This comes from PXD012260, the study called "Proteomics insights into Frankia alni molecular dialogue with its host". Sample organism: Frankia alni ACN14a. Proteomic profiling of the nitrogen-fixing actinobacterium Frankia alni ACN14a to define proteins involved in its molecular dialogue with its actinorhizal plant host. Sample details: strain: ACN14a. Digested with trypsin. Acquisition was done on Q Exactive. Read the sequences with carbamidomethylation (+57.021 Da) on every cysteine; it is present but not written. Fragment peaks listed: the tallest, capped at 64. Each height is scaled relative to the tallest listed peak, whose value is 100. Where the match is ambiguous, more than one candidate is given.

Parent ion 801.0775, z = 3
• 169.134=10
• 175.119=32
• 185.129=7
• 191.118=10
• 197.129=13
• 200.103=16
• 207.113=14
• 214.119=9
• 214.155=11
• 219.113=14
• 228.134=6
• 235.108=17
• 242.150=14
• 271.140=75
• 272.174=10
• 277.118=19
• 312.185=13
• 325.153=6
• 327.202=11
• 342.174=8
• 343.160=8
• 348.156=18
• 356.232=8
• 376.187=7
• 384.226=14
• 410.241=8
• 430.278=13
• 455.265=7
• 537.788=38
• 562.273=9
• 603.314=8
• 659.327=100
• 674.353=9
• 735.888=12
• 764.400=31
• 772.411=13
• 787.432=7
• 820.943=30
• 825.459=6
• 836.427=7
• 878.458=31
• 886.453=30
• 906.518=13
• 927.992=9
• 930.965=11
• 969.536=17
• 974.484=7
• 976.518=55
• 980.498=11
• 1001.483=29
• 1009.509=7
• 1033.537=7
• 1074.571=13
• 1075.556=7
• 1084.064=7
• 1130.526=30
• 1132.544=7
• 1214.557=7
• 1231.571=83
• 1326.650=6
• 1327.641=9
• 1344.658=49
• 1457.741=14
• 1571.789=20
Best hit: AAQIAFEVNLLTEDNLPSYHR
Estimated confidence: 99%
Not ruled out: none
Precursor error: +1.4 ppm
Explained intensity: 60%
Cleavages seen: 14 of 20
Species: Frankia alni
Precursor neutral mass: 2400.211 Da
Labelled peaks: [(175.119, "y1"), (562.273, "y4"), (659.327, "y5"), (772.411, "y6"), (886.453, "y7"), (1001.483, "y8"), (1130.526, "y9"), (1231.571, "y10"), (1344.658, "y11"), (1457.741, "y12"), (1571.789, "y13"), (1009.509, "y17++"), (271.140, "b3"), (384.226, "b4"), (455.265, "b5"), (1326.650, "y11-H2O"), (1327.641, "y11-NH3"), (356.232, "a4"), (185.129, "IA internal"), (191.118, "AF-CO internal"), (200.103, "AQ internal"), (214.119, "VN internal"), (214.155, "QI-CO internal"), (219.113, "AF internal"), (228.134, "NL internal"), (242.150, "QI internal"), (277.118, "FE internal"), (325.153, "EVN-H2O internal"), (327.202, "VNL internal"), (343.160, "EVN internal"), (348.156, "AFE internal"), (376.187, "FEV internal")]